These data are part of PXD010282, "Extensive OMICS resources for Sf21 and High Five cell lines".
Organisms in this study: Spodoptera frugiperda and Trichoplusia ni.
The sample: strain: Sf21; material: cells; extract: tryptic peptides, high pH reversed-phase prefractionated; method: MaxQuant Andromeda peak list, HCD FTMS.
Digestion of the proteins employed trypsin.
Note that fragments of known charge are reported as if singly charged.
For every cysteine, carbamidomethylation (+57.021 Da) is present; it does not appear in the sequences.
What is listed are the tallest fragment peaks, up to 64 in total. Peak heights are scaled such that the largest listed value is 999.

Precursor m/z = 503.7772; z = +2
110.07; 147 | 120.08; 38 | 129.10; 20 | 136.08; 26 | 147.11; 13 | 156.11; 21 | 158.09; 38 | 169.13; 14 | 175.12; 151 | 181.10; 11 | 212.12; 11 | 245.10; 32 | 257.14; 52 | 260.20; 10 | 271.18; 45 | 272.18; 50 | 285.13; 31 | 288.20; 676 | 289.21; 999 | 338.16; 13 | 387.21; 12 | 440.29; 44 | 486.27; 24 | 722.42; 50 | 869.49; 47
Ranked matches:
  HFALSYLR [99%]
PTMs: none | Molecular formula: C48H71N13O11 | Precursor mass error: +0.2 ppm | Matched intensity: 51% | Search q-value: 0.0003
Ions assigned:
175.12  y1
288.20  y2
722.42  y6
869.49  y7
285.13  b2
158.09  y1-17
271.18  y2-17
338.16  b3-18
257.14  a2
110.07  imm(H)
120.08  imm(F)
136.08  imm(Y)